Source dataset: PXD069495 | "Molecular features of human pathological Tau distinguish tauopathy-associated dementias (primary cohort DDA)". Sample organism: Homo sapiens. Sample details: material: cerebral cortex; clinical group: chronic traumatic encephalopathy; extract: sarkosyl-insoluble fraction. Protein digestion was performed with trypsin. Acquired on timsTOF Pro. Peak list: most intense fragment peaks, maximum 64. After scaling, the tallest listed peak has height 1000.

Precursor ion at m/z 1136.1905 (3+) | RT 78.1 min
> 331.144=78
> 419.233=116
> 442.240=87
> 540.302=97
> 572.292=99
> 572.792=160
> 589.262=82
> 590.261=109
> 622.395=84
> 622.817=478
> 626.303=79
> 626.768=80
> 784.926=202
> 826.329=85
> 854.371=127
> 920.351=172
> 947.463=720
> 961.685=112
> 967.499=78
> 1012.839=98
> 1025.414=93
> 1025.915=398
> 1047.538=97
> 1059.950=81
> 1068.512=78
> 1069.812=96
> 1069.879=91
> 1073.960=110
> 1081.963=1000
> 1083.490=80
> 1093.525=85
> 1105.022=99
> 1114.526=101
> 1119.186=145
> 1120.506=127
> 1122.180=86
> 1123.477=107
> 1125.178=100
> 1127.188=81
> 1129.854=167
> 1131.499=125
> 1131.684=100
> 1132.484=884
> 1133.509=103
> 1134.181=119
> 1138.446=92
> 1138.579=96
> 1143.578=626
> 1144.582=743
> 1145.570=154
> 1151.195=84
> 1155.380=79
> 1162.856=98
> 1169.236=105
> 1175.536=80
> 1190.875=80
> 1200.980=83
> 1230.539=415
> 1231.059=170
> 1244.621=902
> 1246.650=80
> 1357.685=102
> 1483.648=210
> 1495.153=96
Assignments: [(419.233, "y3 +PFR"), (947.463, "y8"), (1143.578, "y10 +PV"), (572.292, "y10++"), (1244.621, "y11 +T"), (622.817, "y11++"), (589.262, "b6"), (920.351, "b16++"), (1025.414, "b18++ +PL"), (1081.963, "b19++ +I"), (1132.484, "b20++ +T"), (1230.539, "b22++ +PV"), (1123.477, "b20-H2O++"), (1144.582, "y10 isotope")]
Best hit: AAADLM[Oxidation]TYC[Propionamide]DAHAC[Propionamide]EDPLITPVPTSENPFR - 60% / another sequence or form - 40%
Precursor neutral mass: 3405.550 Da